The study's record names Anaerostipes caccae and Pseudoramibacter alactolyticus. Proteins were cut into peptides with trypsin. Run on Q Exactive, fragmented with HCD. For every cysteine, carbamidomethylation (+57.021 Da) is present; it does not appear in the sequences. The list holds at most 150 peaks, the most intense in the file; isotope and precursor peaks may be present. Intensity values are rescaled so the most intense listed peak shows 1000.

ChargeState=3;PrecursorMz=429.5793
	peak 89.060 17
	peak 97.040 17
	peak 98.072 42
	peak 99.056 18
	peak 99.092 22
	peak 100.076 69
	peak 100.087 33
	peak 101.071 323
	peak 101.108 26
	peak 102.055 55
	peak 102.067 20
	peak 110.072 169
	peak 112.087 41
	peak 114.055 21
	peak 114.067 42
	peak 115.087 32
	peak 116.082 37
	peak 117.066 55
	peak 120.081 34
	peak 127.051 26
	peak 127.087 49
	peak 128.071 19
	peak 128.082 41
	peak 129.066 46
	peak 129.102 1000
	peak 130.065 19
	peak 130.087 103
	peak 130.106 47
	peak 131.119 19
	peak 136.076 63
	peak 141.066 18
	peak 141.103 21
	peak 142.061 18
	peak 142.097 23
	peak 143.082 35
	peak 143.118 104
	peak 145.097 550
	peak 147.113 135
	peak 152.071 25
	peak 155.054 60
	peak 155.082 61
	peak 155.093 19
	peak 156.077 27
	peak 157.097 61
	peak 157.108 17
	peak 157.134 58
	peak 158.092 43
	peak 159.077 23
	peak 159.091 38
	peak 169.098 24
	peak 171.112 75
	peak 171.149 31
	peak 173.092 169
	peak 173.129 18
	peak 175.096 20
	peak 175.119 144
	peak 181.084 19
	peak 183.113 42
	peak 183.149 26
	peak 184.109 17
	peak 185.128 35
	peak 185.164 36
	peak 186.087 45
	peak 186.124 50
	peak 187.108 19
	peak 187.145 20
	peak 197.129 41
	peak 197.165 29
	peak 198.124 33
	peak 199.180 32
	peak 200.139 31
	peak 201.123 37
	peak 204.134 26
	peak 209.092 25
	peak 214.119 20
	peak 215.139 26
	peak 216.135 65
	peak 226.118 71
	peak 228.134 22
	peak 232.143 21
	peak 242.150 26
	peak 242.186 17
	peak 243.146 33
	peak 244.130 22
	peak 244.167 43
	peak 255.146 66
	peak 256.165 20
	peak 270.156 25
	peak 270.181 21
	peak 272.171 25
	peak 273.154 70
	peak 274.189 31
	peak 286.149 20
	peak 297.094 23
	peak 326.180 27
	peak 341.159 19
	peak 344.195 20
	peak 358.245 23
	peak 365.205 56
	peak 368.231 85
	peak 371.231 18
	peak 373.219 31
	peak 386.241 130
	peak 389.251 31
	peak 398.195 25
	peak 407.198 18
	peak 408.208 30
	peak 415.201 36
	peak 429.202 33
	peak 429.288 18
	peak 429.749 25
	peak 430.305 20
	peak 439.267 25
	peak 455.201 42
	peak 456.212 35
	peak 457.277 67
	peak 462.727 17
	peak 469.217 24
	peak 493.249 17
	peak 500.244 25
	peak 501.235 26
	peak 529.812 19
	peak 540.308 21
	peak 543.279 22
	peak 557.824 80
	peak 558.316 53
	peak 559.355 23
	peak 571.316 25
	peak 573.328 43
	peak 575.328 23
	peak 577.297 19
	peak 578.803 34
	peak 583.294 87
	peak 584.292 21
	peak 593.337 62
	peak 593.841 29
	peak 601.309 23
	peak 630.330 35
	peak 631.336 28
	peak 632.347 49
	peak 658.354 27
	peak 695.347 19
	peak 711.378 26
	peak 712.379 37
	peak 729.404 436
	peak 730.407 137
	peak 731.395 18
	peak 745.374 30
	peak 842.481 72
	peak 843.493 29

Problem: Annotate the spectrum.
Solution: 147.113 = y1 +K; 389.251 = y3 +NK; 575.328 = y4 +W; 632.347 = y5 +G; 729.404 = y6 +P; 365.205 = y6 2+; 842.481 = y7 +L; 557.824 = y10 2+ +GSK; 593.337 = y11 2+ +A; 173.092 = b2 +TA; 558.316 = b6; 129.102 = y1-H2O; 130.087 = y1-NH3; 712.379 = y6-NH3; 155.082 = b2-H2O; 214.119 = b5-H2O 2+; 540.308 = b6-H2O; 145.097 = a2; 255.146 = int GSK-H2O; 273.154 = int GSK; 341.159 = int PGW; 344.195 = int AGSK; 386.241 = int GSKL; 455.201 = int PGWN; 583.294 = int PGWNK; 101.108 = imm. K; 159.091 = imm. W; 130.106 = y1-H2O 13C; 593.841 = y11 2+ 13C; 730.407 = y6 13C

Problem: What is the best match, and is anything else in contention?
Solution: TAGSKLPGWNKK - 0.99

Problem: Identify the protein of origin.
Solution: Repeat protein (ANACAC_01693, B0MDQ0, Anaerostipes caccae), residues 388 to 399.